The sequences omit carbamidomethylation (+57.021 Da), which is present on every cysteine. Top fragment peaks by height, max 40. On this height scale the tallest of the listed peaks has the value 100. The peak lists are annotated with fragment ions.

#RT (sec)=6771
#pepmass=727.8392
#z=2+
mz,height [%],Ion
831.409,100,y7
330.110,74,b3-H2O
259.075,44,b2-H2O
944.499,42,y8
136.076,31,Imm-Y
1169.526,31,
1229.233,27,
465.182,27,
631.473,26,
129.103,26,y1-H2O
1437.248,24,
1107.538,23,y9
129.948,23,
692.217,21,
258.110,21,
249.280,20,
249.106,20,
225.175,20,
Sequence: EM[+15.9949]AYIPLDEETK 0.90
Modified residues: oxidation on M2
Monoisotopic mass: 1453.6647 Da
Precursor mass error: -0.6 ppm
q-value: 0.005
Precursor neutral mass: 1453.664 Da
Residues the ladder does not order: E1-A3, P6-K12

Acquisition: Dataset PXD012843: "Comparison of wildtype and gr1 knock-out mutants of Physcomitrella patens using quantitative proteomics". Species: Physcomitrium patens. 15N metabolic labelling of protonema, mill homogenisation, SDS extraction, FASP tryptic digestion; nanoLC C18 50 cm gradient on Q Exactive Plus, positive mode, top-12 HCD data-dependent acquisition. Digestion enzyme: trypsin. Which fragmentation method? HCD.